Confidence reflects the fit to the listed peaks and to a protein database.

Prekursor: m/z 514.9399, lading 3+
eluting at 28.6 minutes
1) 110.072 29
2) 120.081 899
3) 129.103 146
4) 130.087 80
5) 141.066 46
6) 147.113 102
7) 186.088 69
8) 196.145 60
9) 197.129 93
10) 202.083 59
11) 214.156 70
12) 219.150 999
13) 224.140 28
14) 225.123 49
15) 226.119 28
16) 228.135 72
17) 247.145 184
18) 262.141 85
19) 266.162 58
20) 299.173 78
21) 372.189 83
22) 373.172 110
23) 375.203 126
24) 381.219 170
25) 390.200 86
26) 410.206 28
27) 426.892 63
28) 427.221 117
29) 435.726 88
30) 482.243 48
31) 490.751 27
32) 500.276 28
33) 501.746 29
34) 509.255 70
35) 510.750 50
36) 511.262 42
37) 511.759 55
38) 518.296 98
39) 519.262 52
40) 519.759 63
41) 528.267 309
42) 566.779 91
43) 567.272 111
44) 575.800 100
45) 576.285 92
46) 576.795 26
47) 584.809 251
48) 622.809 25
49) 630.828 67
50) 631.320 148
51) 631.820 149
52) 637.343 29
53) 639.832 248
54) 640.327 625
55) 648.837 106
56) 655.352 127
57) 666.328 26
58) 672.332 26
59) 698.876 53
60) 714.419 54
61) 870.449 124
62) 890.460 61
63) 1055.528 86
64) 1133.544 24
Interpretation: FVQLGQSQHKQDK
P(correct): 99%
Molecular formula: C67H107N21O21; Matched intensity: 73%; Source protein: Polyphosphoinositide phosphatase (FIG4, Q92562); Neutral mass: 1541.798 Da
Explained peaks: 110.072 -> Imm-H; 120.081 -> Imm-F; 129.103 -> y1-H2O; 130.087 -> y1-NH3; 147.113 -> y1; 186.088 -> int GQ; 219.150 -> a2; 228.135 -> int VQ; 247.145 -> b2; 262.141 -> y2; 266.162 -> int HK; 299.173 -> int QLG; 372.189 -> y3-H2O; 373.172 -> y3-NH3; 375.203 -> b3; 390.200 -> y3; 435.726 -> y7++; 490.751 -> y8-H2O++; 518.296 -> y4; 519.262 -> y9-H2O++; 519.759 -> y9-NH3++; 528.267 -> y9++; 575.800 -> y10-H2O++; 584.809 -> y10++; 637.343 -> y5-H2O; 639.832 -> y11-H2O++; 640.327 -> y11-NH3++; 648.837 -> y11++; 655.352 -> y5; 870.449 -> y7; 1055.528 -> y9

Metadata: Species of origin: Homo sapiens. The enzyme used for digestion was trypsin. The experiment used HCD for fragmentation.